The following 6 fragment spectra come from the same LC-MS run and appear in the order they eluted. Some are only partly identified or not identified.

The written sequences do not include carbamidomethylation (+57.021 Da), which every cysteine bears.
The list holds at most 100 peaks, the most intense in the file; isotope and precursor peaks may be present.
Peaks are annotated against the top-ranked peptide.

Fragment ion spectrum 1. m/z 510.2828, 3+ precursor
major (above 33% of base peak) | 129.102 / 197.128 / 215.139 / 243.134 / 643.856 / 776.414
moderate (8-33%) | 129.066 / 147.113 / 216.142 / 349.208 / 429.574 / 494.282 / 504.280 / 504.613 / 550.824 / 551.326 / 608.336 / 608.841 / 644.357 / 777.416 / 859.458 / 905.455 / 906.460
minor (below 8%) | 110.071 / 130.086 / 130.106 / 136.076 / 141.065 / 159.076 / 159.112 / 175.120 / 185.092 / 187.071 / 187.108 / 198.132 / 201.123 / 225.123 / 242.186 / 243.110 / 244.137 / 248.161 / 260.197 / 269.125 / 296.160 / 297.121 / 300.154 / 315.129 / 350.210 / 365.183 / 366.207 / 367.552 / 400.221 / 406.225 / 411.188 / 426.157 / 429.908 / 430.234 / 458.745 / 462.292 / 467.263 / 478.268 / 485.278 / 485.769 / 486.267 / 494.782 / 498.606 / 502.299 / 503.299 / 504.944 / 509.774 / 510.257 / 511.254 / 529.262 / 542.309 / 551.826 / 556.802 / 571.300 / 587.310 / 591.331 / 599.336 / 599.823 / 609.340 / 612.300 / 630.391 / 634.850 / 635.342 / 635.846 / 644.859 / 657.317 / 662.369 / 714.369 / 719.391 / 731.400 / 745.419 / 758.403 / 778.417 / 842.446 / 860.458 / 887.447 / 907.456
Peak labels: none made
Top hit: no peptide assigned
Precursor neutral mass: 1527.827 Da

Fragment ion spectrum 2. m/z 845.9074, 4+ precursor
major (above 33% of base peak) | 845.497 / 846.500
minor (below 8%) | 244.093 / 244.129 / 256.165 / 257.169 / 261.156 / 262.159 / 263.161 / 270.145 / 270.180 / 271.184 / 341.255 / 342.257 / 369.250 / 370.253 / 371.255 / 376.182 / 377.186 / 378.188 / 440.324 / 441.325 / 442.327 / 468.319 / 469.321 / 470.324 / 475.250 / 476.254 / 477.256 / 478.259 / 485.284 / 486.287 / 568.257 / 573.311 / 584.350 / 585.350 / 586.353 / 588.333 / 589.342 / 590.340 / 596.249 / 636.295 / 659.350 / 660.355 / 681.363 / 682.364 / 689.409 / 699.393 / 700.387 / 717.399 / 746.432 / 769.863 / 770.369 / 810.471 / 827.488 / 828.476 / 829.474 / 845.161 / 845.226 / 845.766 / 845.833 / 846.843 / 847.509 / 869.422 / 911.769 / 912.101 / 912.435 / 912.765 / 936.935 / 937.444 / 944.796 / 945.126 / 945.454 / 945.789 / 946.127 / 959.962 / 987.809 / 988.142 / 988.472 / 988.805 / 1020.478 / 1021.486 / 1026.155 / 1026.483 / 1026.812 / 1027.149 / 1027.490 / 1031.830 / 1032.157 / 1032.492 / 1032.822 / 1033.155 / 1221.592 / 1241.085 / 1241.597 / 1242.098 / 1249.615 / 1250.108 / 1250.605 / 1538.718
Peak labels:
y16++ 936.94
y22++ 1249.62
y27+++ 1031.83
y2-H2O 244.09
y22-NH3++ 1241.09
y27-NH3++ 1538.72
b3-H2O 270.15
y16++ isotope 937.44
y27+++ isotope 1032.16
y27+++ 2nd isotope 1032.49
y27+++ 3rd isotope 1032.82
y22-NH3++ isotope 1241.60
y22-NH3++ 2nd isotope 1242.10
y22++ isotope 1250.11
y22++ 2nd isotope 1250.61
Top hit: TSVPMTEHPVTQTVPTHPHQPHHTNVEVEN (confidence 50%); else none of these (confidence 50%)
Precursor neutral mass: 3379.600 Da

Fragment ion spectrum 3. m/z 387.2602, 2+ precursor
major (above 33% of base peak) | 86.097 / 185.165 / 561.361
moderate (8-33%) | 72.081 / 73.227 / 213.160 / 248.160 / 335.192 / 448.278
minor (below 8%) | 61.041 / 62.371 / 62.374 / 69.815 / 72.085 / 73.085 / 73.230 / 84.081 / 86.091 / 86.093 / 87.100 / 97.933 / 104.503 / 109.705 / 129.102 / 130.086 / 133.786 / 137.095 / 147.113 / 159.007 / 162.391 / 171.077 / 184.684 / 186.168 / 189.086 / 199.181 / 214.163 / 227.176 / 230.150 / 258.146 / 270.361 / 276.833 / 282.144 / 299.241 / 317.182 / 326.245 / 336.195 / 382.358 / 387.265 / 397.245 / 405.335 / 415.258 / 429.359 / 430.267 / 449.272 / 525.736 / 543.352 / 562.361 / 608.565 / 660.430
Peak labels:
y1 147.11
y2 248.16
y3 335.19
y4 448.28
y5 561.36
y6 660.43
b2 213.16
b3 326.25
y1-H2O 129.10
y1-NH3 130.09
y2-H2O 230.15
y3-H2O 317.18
y4-H2O 430.27
y5-H2O 543.35
a2 185.17
internal-ST-H2O 171.08
internal-ST 189.09
internal-LL-CO 199.18
internal-LL 227.18
internal-LLST 415.26
immonium V 72.08
immonium K-NH3 84.08
immonium L/I 86.10
immonium V isotope 73.09
immonium L/I isotope 87.10
a2 isotope 186.17
b2 isotope 214.16
y3 isotope 336.20
y5 isotope 562.36
Top hit: LVLLSTK (confidence 98%)
Molecular formula: C36H68N8O10 | Intensity explained: 90% | Precursor neutral mass: 772.506 Da

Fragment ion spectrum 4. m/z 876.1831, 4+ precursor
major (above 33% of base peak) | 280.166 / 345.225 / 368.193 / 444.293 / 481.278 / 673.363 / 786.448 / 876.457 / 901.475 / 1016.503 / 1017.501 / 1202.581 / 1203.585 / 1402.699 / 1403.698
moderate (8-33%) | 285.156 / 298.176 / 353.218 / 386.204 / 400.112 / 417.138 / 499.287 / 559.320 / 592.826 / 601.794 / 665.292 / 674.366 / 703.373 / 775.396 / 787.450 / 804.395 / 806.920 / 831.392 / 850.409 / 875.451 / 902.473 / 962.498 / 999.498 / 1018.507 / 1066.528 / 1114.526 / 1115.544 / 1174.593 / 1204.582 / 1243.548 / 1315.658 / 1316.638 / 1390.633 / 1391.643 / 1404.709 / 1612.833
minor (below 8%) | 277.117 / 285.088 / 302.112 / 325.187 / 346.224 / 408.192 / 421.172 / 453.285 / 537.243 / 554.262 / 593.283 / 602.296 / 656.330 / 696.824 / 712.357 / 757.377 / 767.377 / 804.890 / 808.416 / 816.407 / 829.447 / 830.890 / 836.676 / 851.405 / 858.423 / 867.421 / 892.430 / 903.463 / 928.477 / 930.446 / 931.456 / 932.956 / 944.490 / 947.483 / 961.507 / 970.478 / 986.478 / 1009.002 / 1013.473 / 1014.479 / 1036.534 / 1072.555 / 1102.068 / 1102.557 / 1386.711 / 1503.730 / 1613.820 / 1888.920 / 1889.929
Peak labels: none made
Top hit: no confident match
Precursor neutral mass: 3500.703 Da

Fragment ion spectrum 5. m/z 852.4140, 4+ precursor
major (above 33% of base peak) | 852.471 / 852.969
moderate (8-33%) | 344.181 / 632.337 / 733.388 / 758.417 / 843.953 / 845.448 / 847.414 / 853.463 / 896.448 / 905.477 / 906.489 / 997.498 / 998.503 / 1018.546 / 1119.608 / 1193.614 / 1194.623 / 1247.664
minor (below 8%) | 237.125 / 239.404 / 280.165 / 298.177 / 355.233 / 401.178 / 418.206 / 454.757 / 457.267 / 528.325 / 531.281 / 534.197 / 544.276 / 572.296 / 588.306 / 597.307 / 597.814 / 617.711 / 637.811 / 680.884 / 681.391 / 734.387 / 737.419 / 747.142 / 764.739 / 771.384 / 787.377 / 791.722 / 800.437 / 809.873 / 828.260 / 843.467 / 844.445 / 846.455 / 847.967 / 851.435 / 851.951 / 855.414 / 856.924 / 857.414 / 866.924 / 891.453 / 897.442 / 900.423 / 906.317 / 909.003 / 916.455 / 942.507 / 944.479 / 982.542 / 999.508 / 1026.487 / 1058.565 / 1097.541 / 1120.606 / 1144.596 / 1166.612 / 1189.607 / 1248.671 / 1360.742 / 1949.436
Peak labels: none made
Top hit: none found
Precursor neutral mass: 3405.627 Da

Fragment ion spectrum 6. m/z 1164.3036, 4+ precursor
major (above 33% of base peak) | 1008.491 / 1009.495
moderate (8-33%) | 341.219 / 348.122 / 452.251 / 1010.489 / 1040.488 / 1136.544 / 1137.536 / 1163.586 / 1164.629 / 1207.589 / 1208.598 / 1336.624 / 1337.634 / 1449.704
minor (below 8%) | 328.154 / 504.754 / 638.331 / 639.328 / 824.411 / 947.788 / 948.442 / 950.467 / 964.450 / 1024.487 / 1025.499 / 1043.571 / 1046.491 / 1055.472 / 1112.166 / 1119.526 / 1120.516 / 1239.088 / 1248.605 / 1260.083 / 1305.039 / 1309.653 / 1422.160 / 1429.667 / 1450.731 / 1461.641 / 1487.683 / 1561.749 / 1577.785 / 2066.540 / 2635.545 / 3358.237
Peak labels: none made
Top hit: unidentified
Precursor neutral mass: 4653.185 Da

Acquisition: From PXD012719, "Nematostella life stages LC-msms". The sample is from Nematostella vectensis. The peptides come from proteins digested with trypsin. Fragmentation was carried out by HCD, with Q Exactive as the instrument.